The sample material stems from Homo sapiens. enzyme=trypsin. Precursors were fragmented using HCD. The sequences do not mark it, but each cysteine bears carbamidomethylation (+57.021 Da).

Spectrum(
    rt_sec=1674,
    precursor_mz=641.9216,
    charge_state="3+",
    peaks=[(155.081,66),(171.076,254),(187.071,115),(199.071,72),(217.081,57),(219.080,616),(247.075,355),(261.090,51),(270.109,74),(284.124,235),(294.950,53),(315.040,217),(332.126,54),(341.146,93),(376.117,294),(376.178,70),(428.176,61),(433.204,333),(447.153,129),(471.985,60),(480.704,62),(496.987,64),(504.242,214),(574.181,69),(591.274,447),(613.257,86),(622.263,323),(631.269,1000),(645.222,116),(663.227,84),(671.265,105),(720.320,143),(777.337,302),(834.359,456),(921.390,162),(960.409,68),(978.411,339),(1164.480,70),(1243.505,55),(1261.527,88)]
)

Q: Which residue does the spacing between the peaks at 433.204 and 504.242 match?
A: Gap: 71.038 | Match: alanine (A) | Residue mass: 71.037

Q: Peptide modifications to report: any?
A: No, nothing to report.

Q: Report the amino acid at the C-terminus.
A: Lysine [K].

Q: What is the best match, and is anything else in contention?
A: DMEASEPGEGSGGESAGGGDK (99%)

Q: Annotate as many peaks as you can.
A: 376.18 y(4), 433.20 y(5), 504.24 y(6), 591.27 y(7), 720.32 y(8), 777.34 y(9), 834.36 y(10), 921.39 y(11), 978.41 y(12), 1164.48 y(14), 1261.53 y(15), 631.27 y(15)++, 247.08 b(2), 376.12 b(3), 447.15 b(4), 663.23 b(6), 960.41 y(12)-H2O, 480.70 y(12)-H2O++, 622.26 y(15)-H2O++, 645.22 b(6)-H2O, 219.08 a(2), 155.08 int(PG), 187.07 int(GE), 199.07 int(SE-H2O), 217.08 int(SE), 261.09 int(ME), 284.12 int(EPG), 332.13 int(MEA), 341.15 int(PGEG), 428.18 int(PGEGS)

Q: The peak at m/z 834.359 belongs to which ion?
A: The peak at m/z 834.359 belongs to y(10), i.e. the last 10 residues (GGESAGGGDK), charge 1+.

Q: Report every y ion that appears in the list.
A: y4, y5, y6, y7, y8, y9, y10, y11, y12, y14 and y15.

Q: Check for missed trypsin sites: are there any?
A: There are none.

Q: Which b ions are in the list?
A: b2, b3, b4 and b6.